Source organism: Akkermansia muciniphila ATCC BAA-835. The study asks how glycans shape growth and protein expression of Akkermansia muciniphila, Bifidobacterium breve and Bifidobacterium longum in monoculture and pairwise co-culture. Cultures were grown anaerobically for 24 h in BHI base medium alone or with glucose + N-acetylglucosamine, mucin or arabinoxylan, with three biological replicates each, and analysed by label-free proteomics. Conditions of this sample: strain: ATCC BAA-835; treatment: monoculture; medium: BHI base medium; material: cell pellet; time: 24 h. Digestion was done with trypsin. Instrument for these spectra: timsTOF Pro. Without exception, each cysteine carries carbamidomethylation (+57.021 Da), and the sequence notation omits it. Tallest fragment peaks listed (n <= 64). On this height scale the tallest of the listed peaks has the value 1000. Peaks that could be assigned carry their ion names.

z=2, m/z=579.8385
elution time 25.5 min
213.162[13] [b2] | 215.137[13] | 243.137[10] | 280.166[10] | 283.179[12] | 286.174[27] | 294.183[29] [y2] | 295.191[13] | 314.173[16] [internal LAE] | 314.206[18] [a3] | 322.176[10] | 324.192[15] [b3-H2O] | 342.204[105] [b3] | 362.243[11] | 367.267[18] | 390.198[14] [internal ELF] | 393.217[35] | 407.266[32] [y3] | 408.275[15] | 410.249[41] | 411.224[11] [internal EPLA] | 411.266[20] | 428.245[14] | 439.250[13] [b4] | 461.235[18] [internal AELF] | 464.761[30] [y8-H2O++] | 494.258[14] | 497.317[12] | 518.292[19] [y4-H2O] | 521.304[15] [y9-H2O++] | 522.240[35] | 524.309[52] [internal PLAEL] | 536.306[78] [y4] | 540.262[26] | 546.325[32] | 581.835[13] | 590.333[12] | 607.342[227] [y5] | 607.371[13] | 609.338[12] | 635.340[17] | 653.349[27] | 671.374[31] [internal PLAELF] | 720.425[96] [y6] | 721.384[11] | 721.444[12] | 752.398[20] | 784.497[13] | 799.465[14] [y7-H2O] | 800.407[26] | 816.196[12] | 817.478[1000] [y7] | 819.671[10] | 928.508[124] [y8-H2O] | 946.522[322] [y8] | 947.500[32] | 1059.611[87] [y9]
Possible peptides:
* VLEPLAELFK (secure, 99%)
PTMs: none; Mass error: -6.2 ppm; Cleavages seen: 8 of 9; Source protein: GMP synthase (glutamine-hydrolyzing) (Amuc_0738, B2UQ39); Protein positions: 354-363; Protein's organism: Akkermansia muciniphila; Order not shown by the fragments: F9-K10